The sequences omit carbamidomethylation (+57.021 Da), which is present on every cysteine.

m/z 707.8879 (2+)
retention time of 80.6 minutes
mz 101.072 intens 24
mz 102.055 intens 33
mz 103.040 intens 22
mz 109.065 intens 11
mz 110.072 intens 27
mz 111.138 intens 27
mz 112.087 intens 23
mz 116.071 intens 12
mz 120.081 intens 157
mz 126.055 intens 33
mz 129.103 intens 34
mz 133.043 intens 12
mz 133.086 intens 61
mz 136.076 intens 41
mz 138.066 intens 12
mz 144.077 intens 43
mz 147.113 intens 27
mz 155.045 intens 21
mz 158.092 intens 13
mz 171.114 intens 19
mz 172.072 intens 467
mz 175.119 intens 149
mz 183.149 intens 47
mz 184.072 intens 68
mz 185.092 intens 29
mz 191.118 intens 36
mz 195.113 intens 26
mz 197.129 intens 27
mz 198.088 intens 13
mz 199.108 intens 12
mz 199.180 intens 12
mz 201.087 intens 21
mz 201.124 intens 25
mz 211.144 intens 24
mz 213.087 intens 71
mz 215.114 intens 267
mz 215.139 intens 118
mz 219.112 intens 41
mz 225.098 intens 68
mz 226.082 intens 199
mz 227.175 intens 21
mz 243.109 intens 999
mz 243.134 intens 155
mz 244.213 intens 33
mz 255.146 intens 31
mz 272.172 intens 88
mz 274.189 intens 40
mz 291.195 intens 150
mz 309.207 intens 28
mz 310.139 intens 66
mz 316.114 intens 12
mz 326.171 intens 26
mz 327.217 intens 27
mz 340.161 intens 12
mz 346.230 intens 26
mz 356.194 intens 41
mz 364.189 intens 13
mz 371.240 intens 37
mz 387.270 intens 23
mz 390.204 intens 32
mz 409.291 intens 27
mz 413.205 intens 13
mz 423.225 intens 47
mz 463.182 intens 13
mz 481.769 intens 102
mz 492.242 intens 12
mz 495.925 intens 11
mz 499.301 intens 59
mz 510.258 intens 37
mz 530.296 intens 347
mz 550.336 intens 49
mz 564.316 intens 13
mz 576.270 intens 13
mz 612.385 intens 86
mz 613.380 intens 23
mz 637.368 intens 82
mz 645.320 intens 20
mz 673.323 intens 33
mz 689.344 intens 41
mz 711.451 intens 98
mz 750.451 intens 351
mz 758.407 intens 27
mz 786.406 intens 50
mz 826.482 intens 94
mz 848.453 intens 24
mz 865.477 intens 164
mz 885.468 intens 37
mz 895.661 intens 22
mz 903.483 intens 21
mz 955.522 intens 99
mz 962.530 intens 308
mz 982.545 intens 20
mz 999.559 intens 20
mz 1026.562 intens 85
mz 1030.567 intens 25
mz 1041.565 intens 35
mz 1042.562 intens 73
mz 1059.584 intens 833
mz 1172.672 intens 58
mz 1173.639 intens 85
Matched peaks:
175.12 y1
274.19 y2
387.27 y3
550.34 y4
637.37 y5
750.45 y6
865.48 y7
962.53 y8
481.77 y8++
1059.58 y9
530.30 y9++
1172.67 y10
172.07 b2
243.11 b3
356.19 b4
158.09 y1-NH3
848.45 y7-NH3
1041.57 y9-H2O
1042.56 y9-NH3
155.05 b2-NH3
225.10 b3-H2O
226.08 b3-NH3
144.08 a2
215.11 a3
183.15 internal LP-CO
185.09 internal PD-CO
195.11 internal PP
201.12 internal LS
211.14 internal LP
213.09 internal PD
310.14 internal PPD
326.17 internal PDL
364.19 internal LSY
413.21 internal PDLS
423.23 internal LPPD
510.26 internal PPDLS
576.27 internal PDLSY
673.32 internal PPDLSY
112.09 Imm-R-NH3
136.08 Imm-Y
Candidate peptides:
  NGALPPDLSYIVR, confident
Chemical formula: C64H103N17O19
Calculated monoisotopic mass: 1413.7616 Da
Precursor mass error: -0.3 ppm
Explained intensity: 68%
Backbone bonds with an ion: 11 of 12
From protein: Cytochrome c1, heme protein, mitochondrial (CYC1, P08574)
Species: Homo sapiens
Neutral mass: 1413.761 Da
Order not fixed by the main ion series: N1-G2

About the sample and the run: The biological source of the sample is Homo sapiens. The sample: material: primary macrophages; treatment: uninfected; time: 6 h; extract: phosphopeptide enrichment (iron affinity); method: Q Exactive positive DDA top10 HCD, 110 min gradient. Ions fragmented via HCD.